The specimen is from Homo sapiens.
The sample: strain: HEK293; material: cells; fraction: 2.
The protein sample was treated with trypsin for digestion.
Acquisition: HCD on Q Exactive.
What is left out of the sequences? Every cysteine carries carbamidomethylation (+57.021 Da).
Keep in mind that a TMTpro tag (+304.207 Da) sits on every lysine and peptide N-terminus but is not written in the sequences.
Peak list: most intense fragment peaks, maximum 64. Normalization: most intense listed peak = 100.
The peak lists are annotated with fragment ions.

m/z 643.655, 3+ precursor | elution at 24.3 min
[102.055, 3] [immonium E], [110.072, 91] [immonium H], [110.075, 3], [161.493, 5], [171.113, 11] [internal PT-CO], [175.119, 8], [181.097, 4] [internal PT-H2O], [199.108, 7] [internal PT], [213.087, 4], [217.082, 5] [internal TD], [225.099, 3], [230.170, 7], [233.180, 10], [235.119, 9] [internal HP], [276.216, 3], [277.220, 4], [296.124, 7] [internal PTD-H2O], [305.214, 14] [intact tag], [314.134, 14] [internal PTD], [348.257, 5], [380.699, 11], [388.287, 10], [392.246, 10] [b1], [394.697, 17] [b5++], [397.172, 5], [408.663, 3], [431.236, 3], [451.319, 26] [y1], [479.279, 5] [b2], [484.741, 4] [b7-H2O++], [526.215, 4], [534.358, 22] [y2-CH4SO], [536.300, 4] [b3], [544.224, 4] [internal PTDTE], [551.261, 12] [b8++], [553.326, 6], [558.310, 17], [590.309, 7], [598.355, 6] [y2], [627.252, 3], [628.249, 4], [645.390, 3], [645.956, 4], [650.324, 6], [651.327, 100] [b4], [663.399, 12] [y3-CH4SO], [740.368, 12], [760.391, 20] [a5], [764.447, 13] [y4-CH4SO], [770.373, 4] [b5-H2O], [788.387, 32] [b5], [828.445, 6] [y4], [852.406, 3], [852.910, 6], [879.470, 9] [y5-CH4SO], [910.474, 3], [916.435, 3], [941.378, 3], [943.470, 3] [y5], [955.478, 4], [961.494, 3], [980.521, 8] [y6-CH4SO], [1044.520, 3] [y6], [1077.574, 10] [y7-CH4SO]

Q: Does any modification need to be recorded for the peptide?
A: Yes (oxidation on M11).

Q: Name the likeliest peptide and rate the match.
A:
* SSGDHPTDTEM[Oxidation]K	almost certain, 99%